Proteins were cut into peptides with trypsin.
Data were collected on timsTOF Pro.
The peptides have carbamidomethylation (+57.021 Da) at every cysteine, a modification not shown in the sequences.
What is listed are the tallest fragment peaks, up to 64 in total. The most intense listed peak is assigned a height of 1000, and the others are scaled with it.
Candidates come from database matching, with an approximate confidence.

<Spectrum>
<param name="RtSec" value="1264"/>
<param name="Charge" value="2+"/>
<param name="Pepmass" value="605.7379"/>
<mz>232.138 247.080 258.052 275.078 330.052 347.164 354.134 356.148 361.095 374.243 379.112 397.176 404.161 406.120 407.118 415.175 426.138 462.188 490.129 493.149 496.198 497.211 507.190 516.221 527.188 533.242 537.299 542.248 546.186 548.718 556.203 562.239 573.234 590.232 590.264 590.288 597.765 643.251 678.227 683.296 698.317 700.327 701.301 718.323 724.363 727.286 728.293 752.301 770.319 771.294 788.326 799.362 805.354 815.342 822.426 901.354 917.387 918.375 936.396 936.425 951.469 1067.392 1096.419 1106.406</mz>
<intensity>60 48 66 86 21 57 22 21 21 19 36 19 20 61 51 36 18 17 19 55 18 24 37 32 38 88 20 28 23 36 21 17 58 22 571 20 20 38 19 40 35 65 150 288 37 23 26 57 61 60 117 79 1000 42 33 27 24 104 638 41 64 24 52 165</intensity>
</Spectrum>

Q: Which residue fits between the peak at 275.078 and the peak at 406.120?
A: Peak-to-peak difference 131.042; matches methionine (M), residue mass 131.040.

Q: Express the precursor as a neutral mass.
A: The value is 1209.461 Da, the product of (m/z − 1.00728) and 2.

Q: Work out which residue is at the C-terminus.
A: R, that is, arginine.

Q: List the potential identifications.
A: NCMSQGWDGR - 0.99

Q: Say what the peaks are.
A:
y(7) 805.354
y(8) 936.396
y(5) 590.264
y(6) 718.323
y(6)-NH3 701.301
y(7)-NH3 788.326
y(8)-H2O 918.375
y(4) 533.242
b(2) 275.078
b(2)-NH3 258.052
b(3) 406.120
y(2) 232.138
y(5)-NH3 573.234
y(3) 347.164
b(4) 493.149
y(9) 1096.419
a(2) 247.080
y(9)++ 548.718
y(4)-NH3 516.221
b(6) 678.227

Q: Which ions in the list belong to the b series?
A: b2, b3, b4 and b6.

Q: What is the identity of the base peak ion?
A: m/z 805.354 is due to y(7), that is, the last 7 residues (SQGWDGR), charge 1+.

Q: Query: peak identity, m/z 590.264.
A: m/z 590.264 is labelled y(5), which refers to the last 5 residues (GWDGR), charge 1+.